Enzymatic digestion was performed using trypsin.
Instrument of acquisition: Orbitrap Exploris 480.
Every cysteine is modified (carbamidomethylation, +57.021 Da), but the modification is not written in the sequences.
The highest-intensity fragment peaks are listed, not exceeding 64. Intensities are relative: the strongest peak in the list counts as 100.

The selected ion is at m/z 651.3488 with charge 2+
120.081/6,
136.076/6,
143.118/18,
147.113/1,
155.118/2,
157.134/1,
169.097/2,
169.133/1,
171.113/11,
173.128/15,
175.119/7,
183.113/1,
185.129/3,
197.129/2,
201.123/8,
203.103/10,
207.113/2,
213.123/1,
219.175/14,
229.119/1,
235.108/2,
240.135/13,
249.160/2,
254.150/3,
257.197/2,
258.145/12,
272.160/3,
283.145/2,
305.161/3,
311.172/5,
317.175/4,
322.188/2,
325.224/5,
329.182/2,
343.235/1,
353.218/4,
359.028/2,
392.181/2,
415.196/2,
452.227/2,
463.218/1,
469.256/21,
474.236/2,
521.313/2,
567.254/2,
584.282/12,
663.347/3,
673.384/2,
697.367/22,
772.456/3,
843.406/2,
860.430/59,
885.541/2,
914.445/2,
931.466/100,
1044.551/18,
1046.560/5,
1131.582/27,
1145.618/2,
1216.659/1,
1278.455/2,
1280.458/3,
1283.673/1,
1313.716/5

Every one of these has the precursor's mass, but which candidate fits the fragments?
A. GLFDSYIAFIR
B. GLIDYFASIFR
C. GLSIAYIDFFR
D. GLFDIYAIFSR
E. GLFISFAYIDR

It is C, GLSIAYIDFFR. Number of matched b and y ions: 3 for A, 4 for B, 11 for C, 3 for D and 3 for E.

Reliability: 99%
Labelled peaks: 931.47: y7, 860.43: y6, 1131.58: y9, 697.37: y5, 469.26: y3, 143.12: a2, 1044.55: y8, 173.13: int(LS-CO), 240.14: b3-H2O, 584.28: y4, 258.15: b3, 171.11: b2, 201.12: int(LS), 175.12: y1, 136.08: immonium Y, 120.08: immonium F, 353.22: b4-H2O, 272.16: int(SIA), 305.16: y2-NH3, 185.13: int(IA), 254.15: int(SIA-H2O), 235.11: int(AY), 392.18: int(YID), 567.25: y4-NH3, 322.19: y2, 452.23: y3-NH3, 207.11: int(AY-CO), 914.45: y7-NH3, 843.41: y6-NH3, 183.11: int(LS-H2O), 157.13: int(IA-CO), 463.22: int(AYID)
Probably co-isolated: IDWLVEQGIVK, charge 2, m/z 650.37; its peaks: 147.11: y1, 229.12: b2, 415.20: b3, 673.38: y6, 772.46: y7, 885.54: y8